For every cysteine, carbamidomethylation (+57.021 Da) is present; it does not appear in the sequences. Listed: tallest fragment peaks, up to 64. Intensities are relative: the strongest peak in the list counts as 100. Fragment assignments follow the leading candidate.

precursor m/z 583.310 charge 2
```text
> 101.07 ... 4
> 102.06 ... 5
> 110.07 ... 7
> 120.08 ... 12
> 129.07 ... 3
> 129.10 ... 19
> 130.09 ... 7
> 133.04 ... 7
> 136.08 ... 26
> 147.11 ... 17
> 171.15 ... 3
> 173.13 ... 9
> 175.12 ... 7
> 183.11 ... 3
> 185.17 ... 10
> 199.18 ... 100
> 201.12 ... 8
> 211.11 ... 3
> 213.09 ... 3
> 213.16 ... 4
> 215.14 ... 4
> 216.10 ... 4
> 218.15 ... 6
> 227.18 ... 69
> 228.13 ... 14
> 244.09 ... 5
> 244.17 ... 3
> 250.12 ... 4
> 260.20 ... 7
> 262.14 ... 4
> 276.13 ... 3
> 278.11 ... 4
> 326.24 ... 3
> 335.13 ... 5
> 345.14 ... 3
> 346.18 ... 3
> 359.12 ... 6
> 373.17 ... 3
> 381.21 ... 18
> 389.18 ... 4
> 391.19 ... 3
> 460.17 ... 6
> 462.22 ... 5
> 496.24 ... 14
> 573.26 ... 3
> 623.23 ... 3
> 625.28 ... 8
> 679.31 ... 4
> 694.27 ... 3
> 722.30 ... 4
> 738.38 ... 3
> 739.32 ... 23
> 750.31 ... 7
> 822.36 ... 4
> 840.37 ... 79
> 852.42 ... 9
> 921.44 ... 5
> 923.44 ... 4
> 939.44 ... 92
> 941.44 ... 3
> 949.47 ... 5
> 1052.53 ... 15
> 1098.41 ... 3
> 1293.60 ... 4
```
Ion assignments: 147.11 = y1 +K | 218.15 = y2 +A | 381.21 = y3 +Y | 496.24 = y4 +D | 625.28 = y5 +E | 739.32 = y6 +N | 840.37 = y7 +T | 939.44 = y8 +V | 1052.53 = y9 +L | 227.18 = b2 +LL | 326.24 = b3 +V | 129.10 = y1-H2O | 130.09 = y1-NH3 | 201.12 = y2-NH3 | 722.30 = y6-NH3 | 822.36 = y7-H2O | 921.44 = y8-H2O | 199.18 = a2 | 185.17 = internal-LV-CO | 213.16 = internal-LV | 216.10 = internal-TN | 244.09 = internal-NE | 345.14 = internal-TNE | 359.12 = internal-NED | 460.17 = internal-TNED | 102.06 = Imm-E | 136.08 = Imm-Y
Call: LLVTNEDYAK
Posterior probability: 0.99
Alternative assignments: n/a
Mods: none
Theoretical neutral mass: 1164.6027 Da
Bonds covered: 9 of 9
Protein match: C3H1-type domain-containing protein (Tb11.46.0009, Q386W1)
Position in protein: 401-410
Precursor neutral mass: 1164.605 Da
Order not fixed by the main ion series: none

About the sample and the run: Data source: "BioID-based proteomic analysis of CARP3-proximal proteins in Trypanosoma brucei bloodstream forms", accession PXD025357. The specimen is from Trypanosoma brucei. Cleavage enzyme: trypsin. Instrument | Q Exactive. The peak lists were processed by MaxQuant, which moves fragments of known charge to their 1+ m/z.